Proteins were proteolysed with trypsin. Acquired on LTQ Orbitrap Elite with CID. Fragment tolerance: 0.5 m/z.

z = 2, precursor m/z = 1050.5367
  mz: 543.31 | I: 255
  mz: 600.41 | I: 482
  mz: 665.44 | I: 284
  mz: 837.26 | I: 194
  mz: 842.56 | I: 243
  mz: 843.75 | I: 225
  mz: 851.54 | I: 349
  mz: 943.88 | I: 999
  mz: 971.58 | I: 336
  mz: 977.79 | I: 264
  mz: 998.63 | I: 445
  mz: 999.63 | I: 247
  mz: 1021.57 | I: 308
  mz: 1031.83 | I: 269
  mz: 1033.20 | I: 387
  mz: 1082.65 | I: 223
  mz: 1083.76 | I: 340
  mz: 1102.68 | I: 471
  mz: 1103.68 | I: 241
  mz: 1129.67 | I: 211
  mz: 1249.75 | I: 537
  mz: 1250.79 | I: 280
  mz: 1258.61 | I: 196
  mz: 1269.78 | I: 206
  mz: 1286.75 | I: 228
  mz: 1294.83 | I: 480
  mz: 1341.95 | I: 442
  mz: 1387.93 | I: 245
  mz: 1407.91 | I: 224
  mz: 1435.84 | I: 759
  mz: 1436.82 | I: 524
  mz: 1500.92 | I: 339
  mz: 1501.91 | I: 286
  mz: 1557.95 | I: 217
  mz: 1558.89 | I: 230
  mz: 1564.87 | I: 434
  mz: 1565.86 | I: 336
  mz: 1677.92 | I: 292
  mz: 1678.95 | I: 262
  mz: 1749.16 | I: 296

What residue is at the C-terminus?
Lysine [K].

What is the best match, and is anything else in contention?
{"TLHALEWFMEELGPEGIK": "confident, 99%"}

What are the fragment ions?
543.31 -> y5, 600.41 -> y6, 665.44 -> b6, 842.56 -> y8, 851.54 -> b7, 943.88 -> y16²⁺, 971.58 -> y9, 977.79 -> b17²⁺, 998.63 -> b8, 999.63 -> b8 isotope, 1102.68 -> y10, 1103.68 -> y10 isotope, 1129.67 -> b9, 1249.75 -> y11, 1250.79 -> y11 isotope, 1258.61 -> b10, 1387.93 -> b11, 1435.84 -> y12, 1436.82 -> y12 isotope, 1500.92 -> b12, 1501.91 -> b12 isotope, 1557.95 -> b13, 1558.89 -> b13 isotope, 1564.87 -> y13, 1565.86 -> y13 isotope, 1677.92 -> y14, 1678.95 -> y14 isotope, 1749.16 -> y15

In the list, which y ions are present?
y5, y6, y8, y9, y10, y11, y12, y13, y14, y15 and y16.

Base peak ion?
Ion y16²⁺ is the peak at m/z 943.88: the last 16 residues (HALEWFMEELGPEGIK), charge 2+.

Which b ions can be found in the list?
b6, b7, b8, b9, b10, b11, b12, b13 and b17.

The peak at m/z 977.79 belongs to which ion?
m/z 977.79 = b17²⁺; the first 17 residues (TLHALEWFMEELGPEGI), charge 2+.